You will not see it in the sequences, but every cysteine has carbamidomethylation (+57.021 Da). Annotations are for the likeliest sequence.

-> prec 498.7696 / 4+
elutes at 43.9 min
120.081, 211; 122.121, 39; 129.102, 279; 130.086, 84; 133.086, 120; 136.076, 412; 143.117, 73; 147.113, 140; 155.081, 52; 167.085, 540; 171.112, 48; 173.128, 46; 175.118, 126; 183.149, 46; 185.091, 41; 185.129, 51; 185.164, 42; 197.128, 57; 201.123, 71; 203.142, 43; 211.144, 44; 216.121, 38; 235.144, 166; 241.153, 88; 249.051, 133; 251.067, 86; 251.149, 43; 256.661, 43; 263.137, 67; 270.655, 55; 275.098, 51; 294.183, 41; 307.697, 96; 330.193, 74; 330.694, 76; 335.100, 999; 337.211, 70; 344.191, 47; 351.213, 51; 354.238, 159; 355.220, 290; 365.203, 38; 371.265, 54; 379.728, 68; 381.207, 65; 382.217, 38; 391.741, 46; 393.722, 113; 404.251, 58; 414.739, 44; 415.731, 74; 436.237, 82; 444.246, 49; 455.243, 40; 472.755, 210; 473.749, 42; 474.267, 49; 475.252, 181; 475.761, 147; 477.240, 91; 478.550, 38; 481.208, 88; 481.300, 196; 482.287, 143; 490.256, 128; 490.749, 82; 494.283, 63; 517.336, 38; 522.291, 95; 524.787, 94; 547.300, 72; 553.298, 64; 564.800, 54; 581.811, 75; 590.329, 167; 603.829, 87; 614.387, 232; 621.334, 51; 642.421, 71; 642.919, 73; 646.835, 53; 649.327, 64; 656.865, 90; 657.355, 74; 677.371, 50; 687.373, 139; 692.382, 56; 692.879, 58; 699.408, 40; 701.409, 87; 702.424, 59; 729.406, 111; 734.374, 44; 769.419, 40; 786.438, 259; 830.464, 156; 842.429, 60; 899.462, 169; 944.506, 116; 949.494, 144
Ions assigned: 147.11 [y1], 404.25 [y3], 517.34 [y4], 614.39 [y5], 307.70 [y5++], 701.41 [y6], 351.21 [y6++], 830.46 [y7], 415.73 [y7++], 444.25 [y8++], 944.51 [y9], 472.76 [y9++], 522.29 [y10++], 603.83 [y11++], 270.66 [b4++], 687.37 [b5], 344.19 [b5++], 786.44 [b6], 393.72 [b6++], 949.49 [b7], 475.25 [b7++], 524.79 [b8++], 553.30 [b9++], 581.81 [b10++], 129.10 [y1-H2O], 130.09 [y1-NH3], 769.42 [b6-NH3], 120.08 [immonium F], 136.08 [immonium Y]
Candidate sequences:
#1 HRVFFVYVGGESPLKEK	99%
Modified residues: none
Chemical formula: C94H142N24O24
Matched intensity: 35%
Bond coverage: 12 of 16
Protein: Protein disulfide-isomerase TMX3 (TMX3, Q96JJ7)
Position in protein: 150-166
Observed mass: 1991.049 Da
Order taken from the database: H1-F4, K15-E16

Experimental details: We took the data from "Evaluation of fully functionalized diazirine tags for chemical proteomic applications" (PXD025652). In terms of species, the sample is from Homo sapiens. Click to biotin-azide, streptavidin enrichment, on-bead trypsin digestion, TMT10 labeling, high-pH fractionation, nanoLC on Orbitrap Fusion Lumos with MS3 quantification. Protease used: trypsin. Peptides were fragmented with HCD and the spectra were recorded on Orbitrap Fusion Lumos.